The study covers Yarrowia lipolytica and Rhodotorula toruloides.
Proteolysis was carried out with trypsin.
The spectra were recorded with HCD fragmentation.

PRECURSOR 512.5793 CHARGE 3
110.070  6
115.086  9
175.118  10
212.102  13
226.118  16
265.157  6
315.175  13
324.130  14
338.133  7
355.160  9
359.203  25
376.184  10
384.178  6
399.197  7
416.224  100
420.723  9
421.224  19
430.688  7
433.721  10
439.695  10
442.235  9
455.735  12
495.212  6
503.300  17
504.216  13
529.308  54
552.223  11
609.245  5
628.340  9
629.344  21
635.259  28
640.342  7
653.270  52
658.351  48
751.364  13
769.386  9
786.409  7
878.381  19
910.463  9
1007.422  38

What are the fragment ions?
mz,ion
110.070,imm(H)
175.118,y1
226.118,internal PQ
265.157,y5(2+)
324.130,b3
355.160,internal PQE
359.203,y3
399.197,y4-17
416.224,y4
430.688,b8-18(2+)
433.721,y8-17(2+)
439.695,b8(2+)
442.235,y8(2+)
495.212,b9-18(2+)
504.216,b9(2+)
529.308,y5
552.223,b5
635.259,b6-18
640.342,y6-18
653.270,b6
658.351,y6
769.386,y7-17
786.409,y7
878.381,b8
1007.422,b9

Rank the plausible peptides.
  ADHPMTPQEIGPSR - 0.99

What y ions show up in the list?
y1, y3, y4, y5, y6, y7 and y8.

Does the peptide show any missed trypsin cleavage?
None were missed.

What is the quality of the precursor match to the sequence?
theoretical_mz=512.5806; error=-2.4 ppm.